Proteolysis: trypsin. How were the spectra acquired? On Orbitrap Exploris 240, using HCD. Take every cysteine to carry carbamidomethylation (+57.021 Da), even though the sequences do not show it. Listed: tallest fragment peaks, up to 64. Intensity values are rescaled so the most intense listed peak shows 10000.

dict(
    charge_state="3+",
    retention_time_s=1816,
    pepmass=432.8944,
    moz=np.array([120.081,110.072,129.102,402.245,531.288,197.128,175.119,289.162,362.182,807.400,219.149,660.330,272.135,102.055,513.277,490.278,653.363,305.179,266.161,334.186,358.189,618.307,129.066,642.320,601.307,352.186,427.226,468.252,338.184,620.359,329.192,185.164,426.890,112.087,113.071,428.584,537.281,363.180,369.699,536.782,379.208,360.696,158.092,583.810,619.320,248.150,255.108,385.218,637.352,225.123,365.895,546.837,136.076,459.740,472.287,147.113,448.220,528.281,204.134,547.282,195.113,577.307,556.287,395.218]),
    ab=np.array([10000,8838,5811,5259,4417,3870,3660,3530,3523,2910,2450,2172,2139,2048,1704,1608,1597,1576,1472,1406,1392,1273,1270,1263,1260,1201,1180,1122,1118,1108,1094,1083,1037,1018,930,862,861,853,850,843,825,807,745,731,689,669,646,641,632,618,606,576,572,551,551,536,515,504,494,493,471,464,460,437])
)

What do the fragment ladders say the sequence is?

In neutral form, the 3+ precursor at m/z 432.8944 has a mass of 1295.661 Da.

From a start of water plus a proton (19.018), the y ions read from the C-terminal end:
y1 175.119: +156.101 = R
y2 289.162: +114.043 = N
y3 402.245: +113.083 = L/I
y4 531.288: +129.043 = E
y5 660.330: +129.042 = E
y6 807.400: +147.070 = F
Going from the last y ion to the whole peptide (MH+): 489.27 = a gap (residues unknown)

b ladder, starting at 1.007 for a proton, read from the N-terminus:
b? 225.123: +224.116 = a gap (residues unknown)
b? 362.182: +137.059 = H
b? 490.278: +128.096 = K

Combined: {224.116}HKFEELNR. These steps give only the mass of each gap. Mass does not tell L from I, so L stands for either.

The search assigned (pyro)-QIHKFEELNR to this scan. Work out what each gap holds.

224.116: (pyro)-QI, 224.116 by calculation
Peptide mass: 1295.662 Da (calculated).

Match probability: 99%
Marked peaks: 102.055 (imm. E), 110.072 (imm. H), 112.087 (imm. R-NH3), 120.081 (imm. F), 158.092 (y1-NH3), 175.119 (y1), 197.128 (a2), 225.123 (b2), 266.161 (int(HK)), 272.135 (y2-NH3), 289.162 (y2), 334.186 (a3), 358.189 (y8+++), 362.182 (b3), 385.218 (y3-NH3), 402.245 (y3), 426.890 (p-H2O+++), 427.226 (p-H2O+++ 13C), 448.220 (b7++), 459.740 (y7-NH3++), 468.252 (y7++), 490.278 (b4), 513.277 (y4-H2O), 531.288 (y4), 536.782 (y8++), 537.281 (y8++ 13C), 642.320 (y5-H2O), 660.330 (y5), 807.400 (y6)